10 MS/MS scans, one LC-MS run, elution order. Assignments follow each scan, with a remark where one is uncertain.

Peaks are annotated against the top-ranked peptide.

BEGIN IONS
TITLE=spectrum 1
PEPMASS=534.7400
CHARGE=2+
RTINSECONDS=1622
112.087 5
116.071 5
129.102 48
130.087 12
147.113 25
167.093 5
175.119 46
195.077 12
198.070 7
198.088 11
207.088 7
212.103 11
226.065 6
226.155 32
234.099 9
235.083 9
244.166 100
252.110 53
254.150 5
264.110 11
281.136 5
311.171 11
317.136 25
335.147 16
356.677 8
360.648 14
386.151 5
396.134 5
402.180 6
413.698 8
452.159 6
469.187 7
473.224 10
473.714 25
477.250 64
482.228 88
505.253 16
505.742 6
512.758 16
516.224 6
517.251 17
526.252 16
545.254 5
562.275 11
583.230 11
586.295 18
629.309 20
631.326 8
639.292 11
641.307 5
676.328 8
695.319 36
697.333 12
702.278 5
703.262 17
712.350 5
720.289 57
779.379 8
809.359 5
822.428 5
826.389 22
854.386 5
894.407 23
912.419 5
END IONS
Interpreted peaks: no ion series assigned
Interpretation: not identified

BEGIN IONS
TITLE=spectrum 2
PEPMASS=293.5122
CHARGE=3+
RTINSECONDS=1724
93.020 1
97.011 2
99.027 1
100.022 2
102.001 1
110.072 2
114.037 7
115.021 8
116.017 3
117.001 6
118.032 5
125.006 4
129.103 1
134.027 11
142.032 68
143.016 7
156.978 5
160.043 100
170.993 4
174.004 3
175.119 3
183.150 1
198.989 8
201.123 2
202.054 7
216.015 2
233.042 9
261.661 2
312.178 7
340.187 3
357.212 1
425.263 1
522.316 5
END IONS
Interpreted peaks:
mz,ion
110.072,immonium H
175.119,y1
261.661,y4++
312.178,y2
340.187,b3-NH3
357.212,b3
425.263,y3
522.316,y4
Interpretation: KEVPIHR, 90%

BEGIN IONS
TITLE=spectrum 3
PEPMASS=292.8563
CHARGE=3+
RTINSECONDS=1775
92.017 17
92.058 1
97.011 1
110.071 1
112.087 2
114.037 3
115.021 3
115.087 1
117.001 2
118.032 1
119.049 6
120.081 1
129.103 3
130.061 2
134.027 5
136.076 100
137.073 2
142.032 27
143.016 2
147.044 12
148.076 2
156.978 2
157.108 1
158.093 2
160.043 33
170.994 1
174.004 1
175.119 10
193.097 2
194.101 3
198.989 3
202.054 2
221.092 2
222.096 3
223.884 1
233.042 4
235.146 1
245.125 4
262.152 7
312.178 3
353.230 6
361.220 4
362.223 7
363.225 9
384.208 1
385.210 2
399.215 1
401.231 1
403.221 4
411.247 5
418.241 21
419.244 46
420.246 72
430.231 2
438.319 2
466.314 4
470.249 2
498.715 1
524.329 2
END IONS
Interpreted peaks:
mz,ion
110.071,immonium H
112.087,immonium R-NH3
157.108,y1-H2O
158.093,y1-NH3
175.119,y1
312.178,y2
353.230,b3
411.247,y3
438.319,a4
466.314,b4
524.329,y4
Interpretation: RPVIVHR, 90%

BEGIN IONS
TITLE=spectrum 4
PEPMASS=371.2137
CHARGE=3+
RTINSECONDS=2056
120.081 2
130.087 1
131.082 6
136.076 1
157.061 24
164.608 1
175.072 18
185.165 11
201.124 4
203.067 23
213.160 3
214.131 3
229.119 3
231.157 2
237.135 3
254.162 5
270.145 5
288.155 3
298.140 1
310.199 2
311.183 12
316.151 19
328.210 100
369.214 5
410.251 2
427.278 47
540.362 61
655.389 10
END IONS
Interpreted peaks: no ion series assigned
Interpretation: no confident match

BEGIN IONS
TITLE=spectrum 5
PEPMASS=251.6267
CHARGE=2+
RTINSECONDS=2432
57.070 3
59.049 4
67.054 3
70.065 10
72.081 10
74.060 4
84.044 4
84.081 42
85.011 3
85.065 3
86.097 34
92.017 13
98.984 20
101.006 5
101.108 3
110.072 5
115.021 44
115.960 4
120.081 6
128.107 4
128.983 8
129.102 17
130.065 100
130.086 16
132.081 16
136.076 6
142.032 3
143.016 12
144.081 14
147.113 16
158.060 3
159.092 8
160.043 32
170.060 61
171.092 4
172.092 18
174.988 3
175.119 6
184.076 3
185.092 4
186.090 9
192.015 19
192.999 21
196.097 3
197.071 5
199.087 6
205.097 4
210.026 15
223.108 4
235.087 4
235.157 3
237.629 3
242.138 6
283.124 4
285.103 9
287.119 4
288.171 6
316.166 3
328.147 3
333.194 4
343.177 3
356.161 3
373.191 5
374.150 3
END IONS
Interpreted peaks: no ion series assigned
Interpretation: unknown

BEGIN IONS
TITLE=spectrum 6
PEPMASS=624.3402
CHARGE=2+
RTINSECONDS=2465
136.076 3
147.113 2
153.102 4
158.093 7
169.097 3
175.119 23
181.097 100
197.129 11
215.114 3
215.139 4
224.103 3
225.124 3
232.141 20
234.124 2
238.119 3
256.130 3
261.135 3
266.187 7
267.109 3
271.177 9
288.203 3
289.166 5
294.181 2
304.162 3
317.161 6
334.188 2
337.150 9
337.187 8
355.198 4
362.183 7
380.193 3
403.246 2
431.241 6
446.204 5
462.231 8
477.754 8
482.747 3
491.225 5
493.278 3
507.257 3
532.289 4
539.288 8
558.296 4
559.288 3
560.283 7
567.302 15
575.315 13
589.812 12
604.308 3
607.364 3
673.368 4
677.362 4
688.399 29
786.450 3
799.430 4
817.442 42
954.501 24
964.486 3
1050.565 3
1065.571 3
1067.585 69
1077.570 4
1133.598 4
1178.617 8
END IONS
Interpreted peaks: no ion series assigned
Interpretation: none found

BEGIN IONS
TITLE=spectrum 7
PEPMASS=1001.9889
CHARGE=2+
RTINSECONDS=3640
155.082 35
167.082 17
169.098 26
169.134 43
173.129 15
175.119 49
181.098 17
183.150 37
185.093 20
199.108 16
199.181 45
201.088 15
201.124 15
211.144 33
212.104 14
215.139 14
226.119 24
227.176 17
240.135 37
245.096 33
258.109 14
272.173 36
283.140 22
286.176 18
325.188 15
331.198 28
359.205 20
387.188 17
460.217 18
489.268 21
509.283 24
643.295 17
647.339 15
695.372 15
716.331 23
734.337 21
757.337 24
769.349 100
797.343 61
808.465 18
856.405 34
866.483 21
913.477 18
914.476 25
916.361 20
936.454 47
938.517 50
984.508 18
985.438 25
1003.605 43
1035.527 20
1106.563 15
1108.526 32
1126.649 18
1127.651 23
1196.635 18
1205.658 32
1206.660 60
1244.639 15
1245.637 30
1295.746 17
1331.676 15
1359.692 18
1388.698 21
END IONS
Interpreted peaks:
mz,ion
173.129,a2
175.119,y1
201.124,b2
936.454,y9
1035.527,y10
1106.563,y11
1331.676,y13
1388.698,y14
Interpretation: SLLDGEGPQAVGGQDVAFSR, 80%

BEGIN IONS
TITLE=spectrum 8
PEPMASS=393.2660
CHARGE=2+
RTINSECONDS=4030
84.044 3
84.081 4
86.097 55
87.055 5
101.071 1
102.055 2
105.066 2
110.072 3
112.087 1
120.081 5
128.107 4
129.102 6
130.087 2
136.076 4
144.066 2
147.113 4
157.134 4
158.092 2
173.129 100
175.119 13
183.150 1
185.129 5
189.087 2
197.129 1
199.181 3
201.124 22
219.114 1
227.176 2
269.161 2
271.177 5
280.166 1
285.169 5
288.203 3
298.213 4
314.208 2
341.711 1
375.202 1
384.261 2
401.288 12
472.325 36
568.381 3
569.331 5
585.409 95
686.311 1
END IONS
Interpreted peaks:
mz,ion
86.097,immonium L/I
112.087,immonium R-NH3
158.092,y1-NH3
175.119,y1
199.181,a2
227.176,b2
271.177,y2-NH3
288.203,y2
298.213,AIL internal
314.208,b3
384.261,precursor-H2O++
401.288,y3
472.325,y4
Interpretation: LLSAILR, 50%

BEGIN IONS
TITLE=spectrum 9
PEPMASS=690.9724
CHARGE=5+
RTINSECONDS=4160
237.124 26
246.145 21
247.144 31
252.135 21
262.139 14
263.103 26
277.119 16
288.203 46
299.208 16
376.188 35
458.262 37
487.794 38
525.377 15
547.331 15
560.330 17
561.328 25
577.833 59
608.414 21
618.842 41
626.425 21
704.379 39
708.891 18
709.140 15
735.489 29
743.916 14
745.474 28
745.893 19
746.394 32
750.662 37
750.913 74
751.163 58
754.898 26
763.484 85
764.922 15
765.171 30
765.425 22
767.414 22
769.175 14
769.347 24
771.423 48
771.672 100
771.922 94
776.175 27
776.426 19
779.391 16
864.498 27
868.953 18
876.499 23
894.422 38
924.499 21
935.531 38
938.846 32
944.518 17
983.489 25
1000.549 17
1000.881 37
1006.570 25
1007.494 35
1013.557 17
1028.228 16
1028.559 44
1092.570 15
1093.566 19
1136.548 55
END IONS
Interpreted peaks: no ion series assigned
Interpretation: unidentified

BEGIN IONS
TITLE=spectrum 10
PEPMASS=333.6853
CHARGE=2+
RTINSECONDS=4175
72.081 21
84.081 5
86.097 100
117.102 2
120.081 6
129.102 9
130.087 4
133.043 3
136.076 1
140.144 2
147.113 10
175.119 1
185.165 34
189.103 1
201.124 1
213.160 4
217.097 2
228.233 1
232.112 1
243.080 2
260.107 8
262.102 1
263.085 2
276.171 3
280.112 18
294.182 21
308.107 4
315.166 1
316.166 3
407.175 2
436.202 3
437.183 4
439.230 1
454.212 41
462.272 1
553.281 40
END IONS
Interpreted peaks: no ion series assigned
Interpretation: no confident match

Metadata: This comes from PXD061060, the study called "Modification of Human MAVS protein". The sample analysed here came from Homo sapiens. Experimental condition: strain: HEK293; material: immunoprecipitated MAVS protein gel band; genotype: MAVS overexpression (plasmid transfection); time: 24 h after transfection; extract: MAVS immunoprecipitation, in-gel trypsin digest. The peptides result from digestion with trypsin. MS/MS on Orbitrap Exploris 480, fragmentation by HCD.